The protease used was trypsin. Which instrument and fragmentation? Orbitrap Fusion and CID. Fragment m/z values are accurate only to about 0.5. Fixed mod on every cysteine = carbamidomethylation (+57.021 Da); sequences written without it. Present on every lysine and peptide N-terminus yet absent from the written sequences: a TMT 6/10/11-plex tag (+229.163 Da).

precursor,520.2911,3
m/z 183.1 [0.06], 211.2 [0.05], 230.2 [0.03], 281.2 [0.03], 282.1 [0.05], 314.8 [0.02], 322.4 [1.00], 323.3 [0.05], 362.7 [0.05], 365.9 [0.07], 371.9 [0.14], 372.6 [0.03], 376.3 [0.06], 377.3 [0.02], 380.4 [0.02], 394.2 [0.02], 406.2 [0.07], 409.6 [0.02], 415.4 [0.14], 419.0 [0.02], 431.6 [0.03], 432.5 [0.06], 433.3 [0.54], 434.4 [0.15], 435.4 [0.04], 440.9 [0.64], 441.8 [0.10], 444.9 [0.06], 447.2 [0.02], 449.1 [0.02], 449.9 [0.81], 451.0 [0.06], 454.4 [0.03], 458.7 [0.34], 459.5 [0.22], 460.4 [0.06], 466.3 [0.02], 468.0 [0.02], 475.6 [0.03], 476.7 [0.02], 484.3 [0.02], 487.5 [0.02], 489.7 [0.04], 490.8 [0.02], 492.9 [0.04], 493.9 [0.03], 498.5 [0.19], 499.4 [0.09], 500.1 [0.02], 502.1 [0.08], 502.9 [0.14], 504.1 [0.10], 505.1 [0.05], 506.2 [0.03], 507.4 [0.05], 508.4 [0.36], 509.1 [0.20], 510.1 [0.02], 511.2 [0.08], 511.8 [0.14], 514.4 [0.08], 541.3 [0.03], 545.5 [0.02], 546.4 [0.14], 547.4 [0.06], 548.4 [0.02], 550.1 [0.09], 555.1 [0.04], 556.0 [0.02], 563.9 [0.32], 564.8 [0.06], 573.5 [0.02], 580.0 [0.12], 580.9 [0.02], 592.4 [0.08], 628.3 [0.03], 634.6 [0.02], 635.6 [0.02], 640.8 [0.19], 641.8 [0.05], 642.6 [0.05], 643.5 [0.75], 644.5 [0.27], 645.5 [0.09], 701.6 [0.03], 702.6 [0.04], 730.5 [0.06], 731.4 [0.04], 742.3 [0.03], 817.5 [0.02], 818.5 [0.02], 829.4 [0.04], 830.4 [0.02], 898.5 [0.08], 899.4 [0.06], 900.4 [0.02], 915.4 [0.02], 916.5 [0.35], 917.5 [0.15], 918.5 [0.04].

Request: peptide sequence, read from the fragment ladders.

In neutral form, the 3+ precursor at m/z 520.2911 has a mass of 1557.851 Da.

y series, C-terminal end first, starting from the mass of water plus a proton (19.018):
y1 376.3: +357.3 = K(+229.16)
y2 433.3: +57.0 = G
y3 546.4: +113.1 = L/I
y4 643.5: +97.1 = P
y5 730.5: +87.0 = S
Gap from the last y ion to MH+: 828.4 = an unassigned stretch

The b series is read from the N-terminus and starts from a proton (1.007):
b2 454.4: +453.4 = a gap that could be H + S, after taking off the terminal +229.16
b3 541.3: +86.9 = S
b4 628.3: +87.0 = S
b5 742.3: +114.0 = N
b6 829.4: +87.1 = S
b7 916.5: +87.1 = S

What the steps support is (453.4 Da)SSNSSPLGK; they leave the rest open. L = Leu or Ile.

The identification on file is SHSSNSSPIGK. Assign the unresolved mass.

453.4 = [+229.1629]-SH (calculated 453.254)
The peptide's calculated mass is 1557.852 Da.

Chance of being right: 0.99
Fragment matches: y1 (376.3), y2 (433.3), y3 (546.4), y4 (643.5), y4²⁺ (322.4), y5 (730.5), y5²⁺ (365.9), b2 (454.4), b3 (541.3), b4 (628.3), b5 (742.3), b5²⁺ (371.9), b6 (829.4), b7 (916.5), b7²⁺ (458.7), b8²⁺ (507.4), b9²⁺ (563.9), b10²⁺ (592.4), b7-H2O²⁺ (449.9), b8-H2O²⁺ (498.5), b6²⁺ or y2-H2O (415.4), parent-H2O³⁺ (514.4), y1 M+1 (377.3), y2 M+1 (434.4), y3 M+1 (547.4), y4 M+1 (644.5), b6 M+1 (830.4), b7 M+1 (917.5)